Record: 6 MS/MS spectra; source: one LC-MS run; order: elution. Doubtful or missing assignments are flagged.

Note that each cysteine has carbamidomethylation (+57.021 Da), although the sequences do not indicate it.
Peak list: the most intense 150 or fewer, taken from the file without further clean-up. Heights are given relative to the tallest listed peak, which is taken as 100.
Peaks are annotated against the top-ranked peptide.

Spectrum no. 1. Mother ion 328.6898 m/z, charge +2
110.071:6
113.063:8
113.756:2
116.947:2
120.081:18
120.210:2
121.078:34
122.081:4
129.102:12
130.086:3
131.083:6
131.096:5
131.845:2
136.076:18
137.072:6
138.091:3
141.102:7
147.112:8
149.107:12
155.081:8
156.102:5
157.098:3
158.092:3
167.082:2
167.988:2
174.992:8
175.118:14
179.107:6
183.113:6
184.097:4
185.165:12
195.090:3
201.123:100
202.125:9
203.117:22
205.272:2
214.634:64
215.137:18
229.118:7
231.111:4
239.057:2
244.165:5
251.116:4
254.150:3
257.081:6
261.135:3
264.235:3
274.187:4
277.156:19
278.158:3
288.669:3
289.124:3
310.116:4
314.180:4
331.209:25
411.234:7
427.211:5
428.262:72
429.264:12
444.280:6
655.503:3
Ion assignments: no assignments
Plausible peptides: no confident match
Precursor neutral mass: 655.365 Da

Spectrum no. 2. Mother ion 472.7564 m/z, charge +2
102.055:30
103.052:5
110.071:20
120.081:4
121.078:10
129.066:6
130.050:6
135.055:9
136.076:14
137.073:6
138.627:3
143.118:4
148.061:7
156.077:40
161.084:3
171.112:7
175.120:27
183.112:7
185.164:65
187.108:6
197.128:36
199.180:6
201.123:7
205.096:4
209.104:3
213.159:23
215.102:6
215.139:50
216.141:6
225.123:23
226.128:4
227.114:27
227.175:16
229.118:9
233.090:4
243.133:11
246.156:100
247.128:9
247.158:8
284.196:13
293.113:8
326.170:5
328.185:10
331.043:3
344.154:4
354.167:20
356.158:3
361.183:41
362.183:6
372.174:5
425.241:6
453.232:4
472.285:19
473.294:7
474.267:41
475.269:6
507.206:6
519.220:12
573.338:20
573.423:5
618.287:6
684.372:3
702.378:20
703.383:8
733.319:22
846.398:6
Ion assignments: no assignments
Plausible peptides: unknown
Precursor neutral mass: 943.498 Da

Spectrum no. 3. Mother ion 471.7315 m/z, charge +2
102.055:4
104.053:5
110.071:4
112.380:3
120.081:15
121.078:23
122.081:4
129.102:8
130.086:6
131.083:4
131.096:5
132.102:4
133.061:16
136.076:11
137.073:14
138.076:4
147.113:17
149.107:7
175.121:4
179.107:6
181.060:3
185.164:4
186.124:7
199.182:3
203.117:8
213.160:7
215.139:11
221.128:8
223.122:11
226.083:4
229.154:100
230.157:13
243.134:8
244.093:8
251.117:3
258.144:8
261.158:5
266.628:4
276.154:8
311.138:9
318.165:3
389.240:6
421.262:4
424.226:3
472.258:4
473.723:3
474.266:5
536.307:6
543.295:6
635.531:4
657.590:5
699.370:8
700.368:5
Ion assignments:
y1 +K: 147.113
y2 +E: 276.154
y3 +I: 389.240
y4 +F: 536.307
y5 +Y: 699.370
b2 +DQ: 244.093
y1-H2O: 129.102
y1-NH3: 130.086
y2-H2O: 258.144
b2-H2O: 226.083
internal YFI: 424.226
imm(E): 102.055
imm(F): 120.081
imm(Y): 136.076
y5 13C: 700.368
Plausible peptides: {"DQYFIEK": "95%"}
Calculated mass: 941.4494 Da
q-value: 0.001
Source protein: Cardiolipin synthase N-terminal domain-containing protein (LOC112275911, A0A2K1IJL6)
Precursor neutral mass: 941.448 Da

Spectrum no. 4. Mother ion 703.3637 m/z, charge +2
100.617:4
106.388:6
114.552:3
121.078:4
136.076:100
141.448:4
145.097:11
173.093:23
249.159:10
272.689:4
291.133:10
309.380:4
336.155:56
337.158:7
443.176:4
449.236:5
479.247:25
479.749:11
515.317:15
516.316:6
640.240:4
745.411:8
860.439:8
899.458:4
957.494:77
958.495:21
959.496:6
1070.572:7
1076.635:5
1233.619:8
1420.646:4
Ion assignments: no assignments
Plausible peptides: no confident match
Precursor neutral mass: 1404.713 Da

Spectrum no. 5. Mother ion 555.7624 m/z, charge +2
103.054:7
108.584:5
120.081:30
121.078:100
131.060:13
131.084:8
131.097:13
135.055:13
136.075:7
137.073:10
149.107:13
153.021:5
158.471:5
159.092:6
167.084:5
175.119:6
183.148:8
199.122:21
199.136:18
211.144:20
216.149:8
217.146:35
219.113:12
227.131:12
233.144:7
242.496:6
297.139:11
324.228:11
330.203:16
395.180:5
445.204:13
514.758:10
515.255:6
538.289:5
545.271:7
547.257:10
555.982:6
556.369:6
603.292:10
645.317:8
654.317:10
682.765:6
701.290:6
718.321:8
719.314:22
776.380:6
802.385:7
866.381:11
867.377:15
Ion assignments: no assignments
Plausible peptides: no confident match
Precursor neutral mass: 1109.510 Da

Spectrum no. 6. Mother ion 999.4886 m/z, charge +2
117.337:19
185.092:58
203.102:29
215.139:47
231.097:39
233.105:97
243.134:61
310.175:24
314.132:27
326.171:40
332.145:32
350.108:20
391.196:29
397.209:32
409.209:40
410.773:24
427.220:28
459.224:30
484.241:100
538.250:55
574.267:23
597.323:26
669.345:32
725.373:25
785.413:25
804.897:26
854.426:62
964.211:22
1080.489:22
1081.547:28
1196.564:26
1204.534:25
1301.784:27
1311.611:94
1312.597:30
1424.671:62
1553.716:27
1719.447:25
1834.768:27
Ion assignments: no assignments
Plausible peptides: no peptide assigned
Precursor neutral mass: 1996.963 Da

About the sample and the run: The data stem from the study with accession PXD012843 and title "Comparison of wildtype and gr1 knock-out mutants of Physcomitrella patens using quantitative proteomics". The sample originates from Physcomitrium patens. Conditions of this sample: material: protonema; treatment: low light; mixed genotypes: wild type background (plastid roGFP2 sensor line) and gr1 knockout. The digesting enzyme was trypsin. Note that the data were acquired on Q Exactive with HCD fragmentation.